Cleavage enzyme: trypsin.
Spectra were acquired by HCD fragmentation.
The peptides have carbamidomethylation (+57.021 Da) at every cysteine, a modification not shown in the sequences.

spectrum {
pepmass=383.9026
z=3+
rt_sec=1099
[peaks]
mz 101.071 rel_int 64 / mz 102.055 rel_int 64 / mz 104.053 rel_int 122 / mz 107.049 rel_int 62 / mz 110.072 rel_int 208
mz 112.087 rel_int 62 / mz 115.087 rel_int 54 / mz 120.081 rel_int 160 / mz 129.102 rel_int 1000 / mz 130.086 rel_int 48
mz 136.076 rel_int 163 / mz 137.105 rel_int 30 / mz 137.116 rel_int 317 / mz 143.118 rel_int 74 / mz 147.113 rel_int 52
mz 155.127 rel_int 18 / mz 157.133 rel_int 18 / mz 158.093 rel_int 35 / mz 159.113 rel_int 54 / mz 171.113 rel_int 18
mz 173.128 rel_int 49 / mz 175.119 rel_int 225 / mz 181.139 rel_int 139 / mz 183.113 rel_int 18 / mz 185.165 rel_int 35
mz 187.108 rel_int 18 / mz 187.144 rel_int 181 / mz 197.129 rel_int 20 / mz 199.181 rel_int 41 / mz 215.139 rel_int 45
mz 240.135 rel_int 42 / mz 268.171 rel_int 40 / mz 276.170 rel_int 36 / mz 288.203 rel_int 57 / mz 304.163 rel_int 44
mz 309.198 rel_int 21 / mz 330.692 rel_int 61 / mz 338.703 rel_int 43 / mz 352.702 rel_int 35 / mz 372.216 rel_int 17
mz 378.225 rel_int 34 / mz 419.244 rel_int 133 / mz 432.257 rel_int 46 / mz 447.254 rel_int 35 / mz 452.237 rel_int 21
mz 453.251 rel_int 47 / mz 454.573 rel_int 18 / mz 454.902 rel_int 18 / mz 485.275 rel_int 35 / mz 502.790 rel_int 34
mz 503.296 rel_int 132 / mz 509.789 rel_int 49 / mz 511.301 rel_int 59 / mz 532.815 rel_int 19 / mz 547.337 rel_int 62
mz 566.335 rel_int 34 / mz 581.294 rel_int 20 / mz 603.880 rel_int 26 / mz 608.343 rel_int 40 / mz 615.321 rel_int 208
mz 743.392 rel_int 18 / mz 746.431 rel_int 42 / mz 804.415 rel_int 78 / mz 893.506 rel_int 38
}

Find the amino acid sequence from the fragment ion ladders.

The precursor, m/z 383.9026 with charge state 3+, has neutral mass 1148.686 Da.

The y-ion series, read from the C-terminus, with a start of 19.018 (water plus a proton):
y1 175.119: +156.101 = R
y2 288.203: +113.084 = L/I
y3 419.244: +131.041 = M
y4 547.337: +128.093 = K
y6 746.431: +199.094 = a gap that could be A + Q
y7 893.506: +147.075 = F
Remaining mass between the last y ion and MH+: 256.19 = a gap consistent with K + K

Sequence with mass gaps: <gap 256.19>F<gap 199.094>KMLR. Each L may be isoleucine.

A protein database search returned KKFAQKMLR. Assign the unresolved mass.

KK weighs 256.190, for the gap of 256.19.
AQ weighs 199.096, for the gap of 199.094.
Peptide mass: 1148.685 Da (calculated).

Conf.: very high, 99%
Labelled peaks: imm Q (101.071), imm M (104.053), imm R-NH3 (112.087), imm F (120.081), b2++ (129.102), y1-NH3+ (158.093), y1+ (175.119), internal KF (276.170), y2+ (288.203), parent-NH3+++ (378.225), y3+ (419.244), y7++ (447.254), y8-NH3++ (502.790), y8++ (511.301), y4+ (547.337), y6+ (746.431), y7+ (893.506)